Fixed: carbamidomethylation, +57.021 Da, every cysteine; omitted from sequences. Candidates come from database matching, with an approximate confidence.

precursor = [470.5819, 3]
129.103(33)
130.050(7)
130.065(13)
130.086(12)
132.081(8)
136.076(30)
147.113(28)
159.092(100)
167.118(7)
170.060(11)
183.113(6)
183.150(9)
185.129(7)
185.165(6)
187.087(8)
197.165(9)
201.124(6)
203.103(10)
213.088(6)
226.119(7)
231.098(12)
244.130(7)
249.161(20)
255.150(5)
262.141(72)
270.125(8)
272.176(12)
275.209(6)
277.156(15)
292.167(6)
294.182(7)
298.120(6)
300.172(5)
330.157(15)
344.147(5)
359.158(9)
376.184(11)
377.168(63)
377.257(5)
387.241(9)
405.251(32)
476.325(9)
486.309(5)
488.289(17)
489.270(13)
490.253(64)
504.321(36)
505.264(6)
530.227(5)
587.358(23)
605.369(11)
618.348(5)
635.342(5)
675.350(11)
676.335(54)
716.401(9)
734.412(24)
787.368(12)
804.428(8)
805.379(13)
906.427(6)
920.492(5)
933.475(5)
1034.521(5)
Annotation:
- y1 +K, 147.113
- y2 +D, 262.141
- y3 +N[Deamidated], 377.168
- y4 +L, 490.253
- y5 +W, 676.335
- y6 +E, 805.379
- y7 +T, 906.427
- b2 +KY, 292.167
- b3 +L, 405.251
- b4 +V, 504.321
- b5 +T, 605.369
- b6 +E, 734.412
- b7 +W, 920.492
- y1-H2O, 129.103
- y1-NH3, 130.086
- y2-H2O, 244.130
- y3-H2O, 359.158
- y5-NH3 2+, 330.157
- y6-H2O, 787.368
- b3-H2O, 387.241
- b4-H2O, 486.309
- b5-H2O, 587.358
- b5-H2O 2+, 294.182
- b6-H2O, 716.401
- a3, 377.257
- a4, 476.325
- int. VT-H2O, 183.113
- int. VT, 201.124
- int. TE-CO, 203.103
- int. TE-H2O, 213.088
- int. TE, 231.098
- int. YL-CO, 249.161
- int. WL-CO, 272.176
- int. YL, 277.156
- int. WL, 300.172
- int. LN[Deamidated]D, 344.147
- int. WLN[Deamidated]D, 530.227
- Imm-Y, 136.076
- Imm-W, 159.092
Likeliest peptide: KYLVTEWLN[Deamidated]DK
How sure: firm
Mods: deamidation on N9 | Calculated monoisotopic mass: 1408.7238 Da | Error: +0.0 ppm | Matched intensity: 80% | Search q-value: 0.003 | Taxon: Homo sapiens | Precursor neutral mass: 1408.724 Da

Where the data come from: Sample: Homo sapiens. The sample: strain: HEK293T; material: cells, anti-FLAG immunoprecipitate (SETD5 gel band); genotype: Flag-SETD5 and OGT overexpression; treatment: Thiamet-G (OGA inhibitor); extract: anti-FLAG immunoprecipitation, in-gel tryptic digest. The protease here was trypsin. The measurements used Orbitrap Fusion Lumos as the mass spectrometer and HCD for fragmentation.